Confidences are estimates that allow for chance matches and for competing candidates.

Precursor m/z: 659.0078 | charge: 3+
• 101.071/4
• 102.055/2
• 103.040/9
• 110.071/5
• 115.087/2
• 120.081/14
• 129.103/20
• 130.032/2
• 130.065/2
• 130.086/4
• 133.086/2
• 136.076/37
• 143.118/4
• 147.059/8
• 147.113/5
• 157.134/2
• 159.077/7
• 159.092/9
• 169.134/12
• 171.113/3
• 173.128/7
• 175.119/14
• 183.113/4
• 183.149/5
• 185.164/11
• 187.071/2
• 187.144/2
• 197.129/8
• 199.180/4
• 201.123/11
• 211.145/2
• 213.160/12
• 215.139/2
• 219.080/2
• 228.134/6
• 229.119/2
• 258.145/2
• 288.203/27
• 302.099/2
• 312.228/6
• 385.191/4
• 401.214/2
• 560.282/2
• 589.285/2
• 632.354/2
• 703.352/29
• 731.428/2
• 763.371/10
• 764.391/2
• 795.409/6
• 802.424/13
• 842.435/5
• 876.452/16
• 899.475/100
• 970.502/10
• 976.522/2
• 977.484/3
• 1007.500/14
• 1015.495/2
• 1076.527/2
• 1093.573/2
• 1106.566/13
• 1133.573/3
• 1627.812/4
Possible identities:
  VTKEPLC(pam)YAPVWNDLR - likely
Neutral mass: 1974.002 Da
Peaks accounted for: 899.48 y7, 136.08 Y immonium, 703.35 y5, 288.20 y2, 175.12 y1, 802.42 y6, 169.13 internal PV-CO, 201.12 b2, 970.50 y8, 159.09 W immonium, 197.13 internal PV, 173.13 a2, 183.15 internal PL-CO, 842.44 b7, 183.11 b2-H2O, 385.19 internal PLC(pam), 1133.57 y9, 211.15 internal PL, 102.06 E immonium, 229.12 internal DL, 258.15 internal KE

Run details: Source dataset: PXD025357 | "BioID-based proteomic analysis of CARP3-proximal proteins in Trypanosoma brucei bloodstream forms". Sample origin: Trypanosoma brucei. Conditions of this sample: material: cells; time: bloodstream form. Digestion protease: trypsin. Spectra were acquired on Q Exactive. Fragment m/z values are singly charged equivalents where a charge could be assigned, and as recorded otherwise.